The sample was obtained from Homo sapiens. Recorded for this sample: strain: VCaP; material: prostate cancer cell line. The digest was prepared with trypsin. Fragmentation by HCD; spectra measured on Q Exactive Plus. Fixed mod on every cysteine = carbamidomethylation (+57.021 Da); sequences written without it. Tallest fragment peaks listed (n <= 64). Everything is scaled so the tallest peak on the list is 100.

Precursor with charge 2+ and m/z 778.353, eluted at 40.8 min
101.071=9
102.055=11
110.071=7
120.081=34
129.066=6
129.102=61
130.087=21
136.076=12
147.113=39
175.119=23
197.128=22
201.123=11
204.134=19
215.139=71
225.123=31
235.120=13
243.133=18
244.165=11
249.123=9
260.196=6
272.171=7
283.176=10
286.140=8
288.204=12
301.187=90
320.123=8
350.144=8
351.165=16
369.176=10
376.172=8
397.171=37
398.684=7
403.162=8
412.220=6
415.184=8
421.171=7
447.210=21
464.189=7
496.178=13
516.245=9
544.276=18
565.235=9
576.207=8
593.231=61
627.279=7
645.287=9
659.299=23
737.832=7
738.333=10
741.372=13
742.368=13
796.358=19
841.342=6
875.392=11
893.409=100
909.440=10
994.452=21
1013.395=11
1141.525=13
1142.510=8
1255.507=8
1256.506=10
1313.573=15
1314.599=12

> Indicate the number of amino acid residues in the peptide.
Its length is 14 residues.

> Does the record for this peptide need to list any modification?
No modification to report.

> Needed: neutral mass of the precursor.
A neutral mass of 1554.691 Da follows from (m/z − 1.00728) × 2.

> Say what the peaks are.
[(147.113, "y1"), (204.134, "y2"), (301.187, "y3"), (544.276, "y5"), (659.299, "y6"), (796.358, "y7"), (398.684, "y7^2"), (893.409, "y8"), (447.210, "y8^2"), (994.452, "y9"), (1141.525, "y10"), (1313.573, "y12"), (243.133, "b2"), (415.184, "b4"), (129.102, "y1-18"), (130.087, "y1-17"), (283.176, "y3-18"), (412.220, "y4-18"), (875.392, "y8-18"), (225.123, "b2-18"), (397.171, "b4-18"), (645.287, "b6-18"), (102.055, "a1"), (215.139, "a2"), (235.120, "int. PH"), (249.123, "int. FT"), (286.140, "int. LGD"), (320.123, "int. GDF"), (350.144, "int. PHD"), (421.171, "int. GDFT"), (464.189, "int. PHDN"), (496.178, "int. HDNE"), (593.231, "int. PHDNE"), (110.071, "imm(H)"), (120.081, "imm(F)")]

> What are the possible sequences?
ELGDFTPHDNEPGK
Est. probability: 99%

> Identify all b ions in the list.
b2 and b4.